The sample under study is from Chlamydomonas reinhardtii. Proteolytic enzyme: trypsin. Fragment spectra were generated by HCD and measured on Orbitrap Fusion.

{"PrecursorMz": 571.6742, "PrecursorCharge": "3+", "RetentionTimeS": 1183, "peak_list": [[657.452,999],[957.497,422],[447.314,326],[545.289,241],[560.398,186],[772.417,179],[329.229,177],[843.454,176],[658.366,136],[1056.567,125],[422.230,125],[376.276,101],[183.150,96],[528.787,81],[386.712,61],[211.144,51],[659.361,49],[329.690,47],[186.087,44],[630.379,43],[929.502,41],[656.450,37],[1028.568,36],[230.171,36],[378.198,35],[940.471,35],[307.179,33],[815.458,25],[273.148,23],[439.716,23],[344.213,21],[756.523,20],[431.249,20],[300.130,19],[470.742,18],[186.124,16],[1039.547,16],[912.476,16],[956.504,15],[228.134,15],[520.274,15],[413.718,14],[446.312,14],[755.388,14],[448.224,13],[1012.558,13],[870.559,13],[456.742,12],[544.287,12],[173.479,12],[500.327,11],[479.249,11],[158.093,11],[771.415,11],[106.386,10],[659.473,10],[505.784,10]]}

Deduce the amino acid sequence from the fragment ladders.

The precursor appears at m/z 571.6742 with charge 3+; its neutral mass is 1712.001 Da.

y series read C-terminus first; origin at water plus a proton (19.018):
y1 376.276: +357.258 = K(+229.16)
y2 447.314: +71.038 = A
y3 560.398: +113.084 = L/I
y4 657.452: +97.054 = P
y5 756.523: +99.071 = V
y6 870.559: +114.036 = N
Mass difference, last y ion to MH+: 842.45 = an unassigned stretch

The b ladder begins at 1.007 (a proton) and is read from the N-terminus:
b1 344.213: +343.206 = N with the terminal +229.16
b2 431.249: +87.036 = S
b3 545.289: +114.040 = N
b5 772.417: +227.128 = a gap consistent with A + R, or L/I + N, or Q + V
b6 843.454: +71.037 = A
b7 957.497: +114.043 = N
b8 1056.567: +99.070 = V

What the steps support is [+229.1629]-NSN[gap 227.128]ANVPLAK[+229.1629]; they leave the rest open. Mass does not tell L from I, so L stands for either.

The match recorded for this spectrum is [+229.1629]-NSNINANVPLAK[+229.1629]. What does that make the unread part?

227.128 = IN (calculated 227.127)
Total: 1711.999 Da calculated, 1712.001 Da from the precursor.

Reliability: confident, 99%
Peak assignments: internal NA-CO = 158.093, internal PL-CO = 183.150, internal NA = 186.087, internal PL = 211.144, internal NI = 228.134, tag ion = 230.171, internal NAN = 300.130, y(4) 2+ = 329.229, b(1) = 344.213, y(1) = 376.276, b(2) = 431.249, y(2) = 447.314, b(3) = 545.289, y(3) = 560.398, y(4) = 657.452, b(5)-NH3 = 755.388, y(5) = 756.523, b(5) = 772.417, a(6) = 815.458, b(6) = 843.454, y(6) = 870.559, a(7) = 929.502, b(7)-NH3 = 940.471, b(7) = 957.497, a(8) = 1028.568, b(8)-NH3 = 1039.547, b(8) = 1056.567